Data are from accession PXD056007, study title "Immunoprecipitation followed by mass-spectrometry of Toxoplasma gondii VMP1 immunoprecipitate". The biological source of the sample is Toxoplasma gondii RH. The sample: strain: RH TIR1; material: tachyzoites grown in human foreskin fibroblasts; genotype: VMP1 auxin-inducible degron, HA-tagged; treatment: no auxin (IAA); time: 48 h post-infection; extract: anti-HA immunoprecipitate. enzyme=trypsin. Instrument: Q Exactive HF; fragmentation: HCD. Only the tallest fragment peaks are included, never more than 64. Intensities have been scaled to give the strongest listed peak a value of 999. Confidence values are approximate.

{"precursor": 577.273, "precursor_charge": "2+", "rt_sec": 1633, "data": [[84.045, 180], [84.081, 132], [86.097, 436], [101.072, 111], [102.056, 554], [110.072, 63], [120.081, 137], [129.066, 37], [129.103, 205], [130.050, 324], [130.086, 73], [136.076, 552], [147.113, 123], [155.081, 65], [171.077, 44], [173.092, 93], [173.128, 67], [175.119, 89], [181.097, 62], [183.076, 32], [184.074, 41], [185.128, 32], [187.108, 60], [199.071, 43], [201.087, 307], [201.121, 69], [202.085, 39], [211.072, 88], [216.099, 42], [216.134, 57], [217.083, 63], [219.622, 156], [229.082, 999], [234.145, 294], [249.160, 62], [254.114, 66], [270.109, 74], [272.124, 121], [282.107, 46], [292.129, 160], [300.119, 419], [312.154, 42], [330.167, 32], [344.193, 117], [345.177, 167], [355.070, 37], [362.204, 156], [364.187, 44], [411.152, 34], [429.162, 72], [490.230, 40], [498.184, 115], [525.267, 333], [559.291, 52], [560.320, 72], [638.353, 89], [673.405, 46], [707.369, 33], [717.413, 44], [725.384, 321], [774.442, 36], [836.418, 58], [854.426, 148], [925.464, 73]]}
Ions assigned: 147.113 [y1 +K] | 234.145 [y2 +S] | 362.204 [y3 +Q] | 525.267 [y4 +Y] | 638.353 [y5 +L] | 725.384 [y6 +S] | 854.426 [y7 +E] | 925.464 [y8 +A] | 229.082 [b2 +(+27.99)-AE] | 300.119 [b3 +A] | 429.162 [b4 +E] | 129.103 [y1-H2O] | 130.086 [y1-NH3] | 216.134 [y2-H2O] | 344.193 [y3-H2O] | 345.177 [y3-NH3] | 707.369 [y6-H2O] | 836.418 [y7-H2O] | 211.072 [b2-H2O] | 282.107 [b3-H2O] | 411.152 [b4-H2O] | 498.184 [b5-H2O] | 201.087 [a2] | 272.124 [a3] | 173.128 [internal-SL-CO] | 199.071 [internal-ES-H2O] | 201.121 [internal-SL] | 216.099 [internal-QS] | 217.083 [internal-ES] | 292.129 [internal-YQ] | 312.154 [internal-ESL-H2O] | 330.167 [internal-ESL] | 364.187 [internal-SLY] | 84.045 [E-H2O immonium] | 84.081 [K-NH3 immonium] | 86.097 [L/I immonium] | 101.072 [Q immonium] | 102.056 [E immonium] | 136.076 [Y immonium]
Candidate: (+27.99)-AEAESLYQSK, fair
Precursor neutral mass: 1152.531 Da